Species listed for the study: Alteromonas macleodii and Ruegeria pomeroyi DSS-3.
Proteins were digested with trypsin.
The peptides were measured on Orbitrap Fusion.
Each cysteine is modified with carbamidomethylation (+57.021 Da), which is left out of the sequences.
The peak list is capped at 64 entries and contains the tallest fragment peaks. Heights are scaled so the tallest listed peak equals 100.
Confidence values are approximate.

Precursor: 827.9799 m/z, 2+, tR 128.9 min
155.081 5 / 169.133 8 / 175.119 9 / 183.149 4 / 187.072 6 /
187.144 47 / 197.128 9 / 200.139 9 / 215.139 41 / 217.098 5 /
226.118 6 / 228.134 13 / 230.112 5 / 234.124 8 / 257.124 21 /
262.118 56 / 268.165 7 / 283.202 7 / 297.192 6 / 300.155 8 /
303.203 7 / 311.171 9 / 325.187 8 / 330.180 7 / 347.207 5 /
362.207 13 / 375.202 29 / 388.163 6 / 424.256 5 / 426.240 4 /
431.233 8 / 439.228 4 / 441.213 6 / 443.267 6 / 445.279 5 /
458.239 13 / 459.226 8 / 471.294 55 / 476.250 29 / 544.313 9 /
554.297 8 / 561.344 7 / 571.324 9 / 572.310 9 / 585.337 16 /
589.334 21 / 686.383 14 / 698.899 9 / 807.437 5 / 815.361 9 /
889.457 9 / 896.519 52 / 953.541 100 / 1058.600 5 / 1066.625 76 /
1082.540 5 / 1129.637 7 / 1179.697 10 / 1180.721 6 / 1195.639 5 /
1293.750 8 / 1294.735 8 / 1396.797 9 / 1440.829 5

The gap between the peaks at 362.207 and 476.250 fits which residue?
Between the peaks lies a gap of 114.043, matching asparagine (N), for which the residue mass is 114.043.

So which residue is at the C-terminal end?
Lysine, written K.

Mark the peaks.
y3 +GVK 303.203, y5 +PA 471.294, y6 +N 585.337, y7 +T 686.383, y9 +PL 896.519, y10 +G 953.541, y11 +L 1066.625, y13 +NI 1293.750, y14 +F 1440.829, b2 +TI 215.139, b3 +F 362.207, b4 +N 476.250, b5 +I 589.334, b2-H2O 197.128, b4-H2O 458.239, b4-NH3 459.226, b5-H2O 571.324, b5-NH3 572.310, a2 187.144, internal GP 155.081, internal NI-CO 200.139, internal PAG 226.118, internal NI 228.134, internal FN-CO 234.124, internal FN 262.118, internal LGP 268.165, internal PAGV 325.187, internal IFN 375.202

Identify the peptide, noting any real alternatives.
TIFNILGPLTNPAGVK
Confidence: 99%
Probably mixed in: GAQMVDALADDPVAAAKEWVLNAK [z=3] - b3 257.124, b4 388.163, y4 445.279, y9 1058.600, y10 1129.637, y13 1396.797